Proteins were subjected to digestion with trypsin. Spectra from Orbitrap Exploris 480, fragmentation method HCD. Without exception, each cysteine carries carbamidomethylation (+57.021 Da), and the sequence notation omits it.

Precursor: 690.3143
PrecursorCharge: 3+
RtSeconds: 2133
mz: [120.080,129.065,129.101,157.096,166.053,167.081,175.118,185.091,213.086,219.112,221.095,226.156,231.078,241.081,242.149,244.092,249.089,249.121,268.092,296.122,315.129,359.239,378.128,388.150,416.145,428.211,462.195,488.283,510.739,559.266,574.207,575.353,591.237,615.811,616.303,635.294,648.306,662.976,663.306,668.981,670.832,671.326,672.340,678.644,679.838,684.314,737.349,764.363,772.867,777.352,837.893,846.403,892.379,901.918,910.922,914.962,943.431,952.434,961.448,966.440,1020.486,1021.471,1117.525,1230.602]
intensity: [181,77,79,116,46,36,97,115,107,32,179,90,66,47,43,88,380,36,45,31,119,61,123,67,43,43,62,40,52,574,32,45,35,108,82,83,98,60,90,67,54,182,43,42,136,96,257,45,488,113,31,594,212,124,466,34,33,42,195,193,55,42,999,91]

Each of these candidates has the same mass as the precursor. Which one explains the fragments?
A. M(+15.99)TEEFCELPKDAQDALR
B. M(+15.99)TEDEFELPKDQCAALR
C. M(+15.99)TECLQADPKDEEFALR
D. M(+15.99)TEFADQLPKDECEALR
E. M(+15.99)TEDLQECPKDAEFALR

It's D: M(+15.99)TEFADQLPKDECEALR. For the b and y ions, the match counts are 7 for A, 7 for B, 7 for C, 19 for D and 7 for E.

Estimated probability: 0.99
Identified fragments:
175.118  y1
359.239  y3
488.283  y4
648.306  y5
777.352  y6
892.379  y7
510.739  y8²⁺
1117.525  y9
559.266  y9²⁺
1230.602  y10
615.811  y10²⁺
679.838  y11²⁺
737.349  y12²⁺
772.867  y13²⁺
846.403  y14²⁺
910.922  y15²⁺
961.448  y16²⁺
249.089  b2
378.128  b3
670.832  y11-H2O²⁺
671.326  y11-NH3²⁺
764.363  y13-NH3²⁺
837.893  y14-NH3²⁺
901.918  y15-H2O²⁺
952.434  y16-H2O²⁺
185.091  b2-CH4SO
231.078  b2-H2O
221.095  a2
668.981  precursor-CH4SO³⁺
684.314  precursor-H2O³⁺
219.112  internal-FA
226.156  internal-PK
242.149  internal-QL
244.092  internal-DQ
315.129  internal-ADQ
428.211  internal-ADQL
462.195  internal-FADQ
120.080  imm. F